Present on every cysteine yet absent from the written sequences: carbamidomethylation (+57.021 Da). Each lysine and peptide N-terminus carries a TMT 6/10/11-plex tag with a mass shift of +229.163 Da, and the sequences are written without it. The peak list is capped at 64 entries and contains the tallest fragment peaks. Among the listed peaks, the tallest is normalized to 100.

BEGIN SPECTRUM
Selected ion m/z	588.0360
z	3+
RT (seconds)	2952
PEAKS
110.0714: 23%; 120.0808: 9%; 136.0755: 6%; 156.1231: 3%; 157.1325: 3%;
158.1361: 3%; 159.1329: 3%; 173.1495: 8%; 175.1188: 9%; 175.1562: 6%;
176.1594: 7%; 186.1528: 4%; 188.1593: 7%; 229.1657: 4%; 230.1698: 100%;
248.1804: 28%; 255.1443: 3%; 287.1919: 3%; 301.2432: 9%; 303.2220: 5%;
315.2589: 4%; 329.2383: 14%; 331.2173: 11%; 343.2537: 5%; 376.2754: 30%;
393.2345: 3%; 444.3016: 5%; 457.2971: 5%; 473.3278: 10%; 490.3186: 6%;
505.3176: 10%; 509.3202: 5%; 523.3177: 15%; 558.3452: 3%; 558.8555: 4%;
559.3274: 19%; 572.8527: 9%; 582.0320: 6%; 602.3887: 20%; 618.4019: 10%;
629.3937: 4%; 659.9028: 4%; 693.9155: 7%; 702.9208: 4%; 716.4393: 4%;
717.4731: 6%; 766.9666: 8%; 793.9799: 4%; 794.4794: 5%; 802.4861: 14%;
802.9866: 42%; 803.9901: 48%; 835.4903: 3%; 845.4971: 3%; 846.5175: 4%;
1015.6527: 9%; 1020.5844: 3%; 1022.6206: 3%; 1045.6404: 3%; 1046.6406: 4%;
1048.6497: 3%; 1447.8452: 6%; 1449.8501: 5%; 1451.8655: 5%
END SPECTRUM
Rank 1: TIDKEVLEK
P(correct): 99%
Other candidates: none close
Formula: C71[13C]12H143N14[15N]3O23
Precursor error: +0.3 ppm
Explained intensity: 42%
Bond coverage: 8 of 8
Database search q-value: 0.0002
From protein: N-acetylglucosamine-6-sulfatase (GNS, I3KN68)
Position in protein: 488-496
Protein's organism: Oreochromis niloticus
Neutral mass: 1761.086 Da
Peaks accounted for: y1 (376.2754), y2 (505.3176), y3 (618.4019), y4 (717.4731), y5 (846.5175), y6²⁺ (602.3887), y7²⁺ (659.9028), y8²⁺ (716.4393), b1 (331.2173), b2 (444.3016), b3 (559.3274), b5²⁺ (523.3177), b6²⁺ (572.8527), b7²⁺ (629.3937), b8²⁺ (693.9155), a1 (303.2220), parent-H2O³⁺ (582.0320), cleaved tag (230.1698)

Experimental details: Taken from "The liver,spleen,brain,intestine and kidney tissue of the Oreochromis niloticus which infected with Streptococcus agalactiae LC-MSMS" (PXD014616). Sample origin: Oreochromis niloticus niloticus. Proteins were cut into peptides with trypsin. Measured on Q Exactive (HCD).